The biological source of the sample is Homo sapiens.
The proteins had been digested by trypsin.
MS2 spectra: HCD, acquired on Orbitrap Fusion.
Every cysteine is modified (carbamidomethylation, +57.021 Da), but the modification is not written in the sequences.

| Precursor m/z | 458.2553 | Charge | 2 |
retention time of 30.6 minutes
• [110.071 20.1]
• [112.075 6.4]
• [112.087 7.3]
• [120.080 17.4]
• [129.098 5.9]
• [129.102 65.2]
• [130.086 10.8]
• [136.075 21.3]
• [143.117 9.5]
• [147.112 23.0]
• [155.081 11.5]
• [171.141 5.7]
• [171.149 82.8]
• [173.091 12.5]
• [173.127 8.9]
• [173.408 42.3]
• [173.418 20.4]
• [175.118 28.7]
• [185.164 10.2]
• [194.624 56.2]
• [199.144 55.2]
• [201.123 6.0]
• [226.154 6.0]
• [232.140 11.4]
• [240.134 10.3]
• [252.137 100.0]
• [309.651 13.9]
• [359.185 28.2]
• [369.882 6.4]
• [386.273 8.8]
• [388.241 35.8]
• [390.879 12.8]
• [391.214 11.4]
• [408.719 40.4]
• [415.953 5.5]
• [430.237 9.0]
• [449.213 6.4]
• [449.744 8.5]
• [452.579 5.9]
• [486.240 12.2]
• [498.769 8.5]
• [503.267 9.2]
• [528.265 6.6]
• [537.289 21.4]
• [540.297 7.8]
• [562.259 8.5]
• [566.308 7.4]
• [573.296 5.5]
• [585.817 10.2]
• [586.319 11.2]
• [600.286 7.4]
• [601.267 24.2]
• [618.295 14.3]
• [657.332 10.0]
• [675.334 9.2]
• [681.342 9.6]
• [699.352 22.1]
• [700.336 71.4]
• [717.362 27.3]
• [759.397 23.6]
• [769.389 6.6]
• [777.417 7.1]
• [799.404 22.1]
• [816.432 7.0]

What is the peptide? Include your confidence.
1) VVVDDRGR (firm, 99%)

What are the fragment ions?
immonium R-NH3 112.087
a2 171.149
y1 175.118
b2 199.144
y2 232.140
y4++ 252.137
y5++ 309.651
y6++ 359.185
y3 388.241
y7++ 408.719
parent-NH3++ 449.744
y4-NH3 486.240
y4 503.267
b5 528.265
y5-H2O 600.286
y5-NH3 601.267
y5 618.295
y6-H2O 699.352
y6-NH3 700.336
y6 717.362
y7-NH3 799.404
y7 816.432